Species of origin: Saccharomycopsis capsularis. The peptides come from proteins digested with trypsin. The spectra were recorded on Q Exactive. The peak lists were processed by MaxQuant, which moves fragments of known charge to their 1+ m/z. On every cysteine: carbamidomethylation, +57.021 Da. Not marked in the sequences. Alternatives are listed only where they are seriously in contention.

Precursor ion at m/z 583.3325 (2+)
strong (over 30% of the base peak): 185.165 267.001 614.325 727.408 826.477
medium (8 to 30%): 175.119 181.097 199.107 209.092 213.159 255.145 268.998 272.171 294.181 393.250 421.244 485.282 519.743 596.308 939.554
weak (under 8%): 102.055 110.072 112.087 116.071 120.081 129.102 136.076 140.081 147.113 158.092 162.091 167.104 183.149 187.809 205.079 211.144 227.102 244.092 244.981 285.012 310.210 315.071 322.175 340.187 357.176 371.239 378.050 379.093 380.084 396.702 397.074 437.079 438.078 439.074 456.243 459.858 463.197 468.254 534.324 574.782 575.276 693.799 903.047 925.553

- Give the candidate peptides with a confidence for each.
  EPIVIDNIPR [high, 99%]

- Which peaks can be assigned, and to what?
  a1 at 102.06; imm. R-NH3 at 112.09; y1-NH3 at 158.09; y1 at 175.12; int PI-CO at 183.15; int IV-CO at 185.17; a2 at 199.11; b2-H2O at 209.09; int PI at 211.14; int IV at 213.16; b2 at 227.10; y2-NH3 at 255.15; y2 at 272.17; int PIV at 310.21; b3-H2O at 322.18; b3 at 340.19; b4-H2O at 421.24; int IDNI at 456.24; b5-H2O at 534.32; y5-H2O at 596.31; y5 at 614.33; y6 at 727.41; y7 at 826.48; y8 at 939.55

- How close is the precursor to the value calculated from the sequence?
  The error is +0.1 ppm relative to the theoretical m/z of 583.3324.

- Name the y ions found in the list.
  y1, y2, y5, y6, y7 and y8.